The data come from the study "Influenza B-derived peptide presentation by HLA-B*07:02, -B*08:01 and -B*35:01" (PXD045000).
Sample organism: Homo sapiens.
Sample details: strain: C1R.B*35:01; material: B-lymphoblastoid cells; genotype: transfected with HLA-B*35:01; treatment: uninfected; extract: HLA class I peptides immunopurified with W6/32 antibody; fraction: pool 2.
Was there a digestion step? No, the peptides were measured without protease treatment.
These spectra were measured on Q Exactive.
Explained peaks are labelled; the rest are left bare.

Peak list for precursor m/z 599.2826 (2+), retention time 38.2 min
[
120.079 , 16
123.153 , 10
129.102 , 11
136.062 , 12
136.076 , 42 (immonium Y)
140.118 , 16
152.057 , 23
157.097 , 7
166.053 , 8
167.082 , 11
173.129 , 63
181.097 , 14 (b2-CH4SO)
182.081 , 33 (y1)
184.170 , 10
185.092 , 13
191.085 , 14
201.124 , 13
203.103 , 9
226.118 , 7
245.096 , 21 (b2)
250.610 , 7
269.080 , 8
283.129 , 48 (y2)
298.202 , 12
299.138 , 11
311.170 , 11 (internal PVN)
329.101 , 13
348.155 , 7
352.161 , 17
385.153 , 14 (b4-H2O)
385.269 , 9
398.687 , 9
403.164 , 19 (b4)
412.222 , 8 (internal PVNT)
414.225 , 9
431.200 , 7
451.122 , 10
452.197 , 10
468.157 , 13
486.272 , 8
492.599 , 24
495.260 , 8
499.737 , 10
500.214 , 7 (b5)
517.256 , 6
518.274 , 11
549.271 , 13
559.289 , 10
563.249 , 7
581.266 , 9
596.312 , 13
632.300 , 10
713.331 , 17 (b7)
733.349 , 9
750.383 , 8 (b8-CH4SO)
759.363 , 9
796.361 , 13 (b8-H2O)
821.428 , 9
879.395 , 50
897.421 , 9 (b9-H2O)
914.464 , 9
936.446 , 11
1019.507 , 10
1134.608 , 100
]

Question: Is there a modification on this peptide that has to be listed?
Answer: Yes, this peptide carries oxidation on M1.

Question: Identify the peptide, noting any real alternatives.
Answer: M(ox)PSAPVNTTTY
Probability: 99%

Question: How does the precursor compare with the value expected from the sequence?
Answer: The expected m/z is 599.2764, making the error +10.3 ppm.

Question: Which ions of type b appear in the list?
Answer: b2, b4, b5 and b7.

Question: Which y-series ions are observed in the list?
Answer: y1 and y2.

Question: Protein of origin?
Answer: Nibrin (NBN, O60934), residues 353 to 363.